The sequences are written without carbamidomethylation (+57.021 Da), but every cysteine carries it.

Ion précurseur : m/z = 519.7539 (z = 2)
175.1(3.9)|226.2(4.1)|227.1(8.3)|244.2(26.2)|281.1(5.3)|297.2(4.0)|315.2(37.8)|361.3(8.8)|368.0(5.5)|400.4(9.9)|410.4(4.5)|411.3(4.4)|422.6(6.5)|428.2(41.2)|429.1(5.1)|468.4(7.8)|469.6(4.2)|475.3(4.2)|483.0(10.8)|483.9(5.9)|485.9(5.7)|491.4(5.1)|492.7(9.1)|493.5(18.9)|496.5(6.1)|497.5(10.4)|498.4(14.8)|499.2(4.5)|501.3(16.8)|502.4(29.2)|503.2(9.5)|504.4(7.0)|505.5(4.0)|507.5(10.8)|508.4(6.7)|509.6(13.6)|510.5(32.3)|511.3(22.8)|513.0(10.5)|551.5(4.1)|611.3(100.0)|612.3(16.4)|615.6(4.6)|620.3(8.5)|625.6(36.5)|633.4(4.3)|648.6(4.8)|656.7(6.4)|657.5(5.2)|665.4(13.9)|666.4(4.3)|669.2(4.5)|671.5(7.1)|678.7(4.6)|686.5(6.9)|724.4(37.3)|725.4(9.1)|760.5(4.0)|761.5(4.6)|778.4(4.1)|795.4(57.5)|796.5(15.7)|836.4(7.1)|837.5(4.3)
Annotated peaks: y1 = 175.1, y2 = 361.3, y4 = 611.3, y5 = 724.4, y6 = 795.4, b2 = 244.2, b3 = 315.2, b4 = 428.2, y6-NH3 = 778.4, b2-H2O = 226.2, b2-NH3 = 227.1, b3-H2O = 297.2, a7 = 836.4, prec-H2O++ = 510.5, b4 iso1 = 429.1, y4 iso1 = 612.3, y5 iso1 = 725.4, y6 iso1 = 796.5
Likeliest peptide: DQAISYWR 99%
Monoisotopic mass: 1037.4930 Da

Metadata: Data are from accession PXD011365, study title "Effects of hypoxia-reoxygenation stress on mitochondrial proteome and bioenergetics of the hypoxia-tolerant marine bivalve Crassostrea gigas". Sample from Magallana gigas. The peptides come from proteins digested with trypsin. MS2 resolution: low (0.5 m/z tolerance).